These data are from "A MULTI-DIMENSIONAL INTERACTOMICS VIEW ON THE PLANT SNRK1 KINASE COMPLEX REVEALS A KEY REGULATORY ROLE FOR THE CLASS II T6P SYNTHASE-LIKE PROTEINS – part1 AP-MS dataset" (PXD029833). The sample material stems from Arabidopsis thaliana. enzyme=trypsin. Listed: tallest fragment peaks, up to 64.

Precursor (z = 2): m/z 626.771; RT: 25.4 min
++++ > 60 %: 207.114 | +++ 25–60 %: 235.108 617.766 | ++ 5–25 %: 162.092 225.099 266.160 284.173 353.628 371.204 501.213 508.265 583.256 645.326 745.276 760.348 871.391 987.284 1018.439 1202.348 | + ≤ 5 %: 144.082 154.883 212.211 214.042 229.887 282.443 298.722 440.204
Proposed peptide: SFEEDHHSHK
Conf.: 0.99
Chemical formula: C53H73N17O19 | Cleavages seen: 7 of 9 | Order not shown by the fragments: H9-K10
Annotation:
207.114,a2+
225.099,int. HS
235.108,b2+
266.160,y2-H2O+
284.173,y2+
371.204,y3+
501.213,y8-NH3++
508.265,y4+
583.256,y9++
617.766,parent-H2O++
645.326,y5+
745.276,b6+
760.348,y6+
871.391,y7-H2O+
1018.439,y8+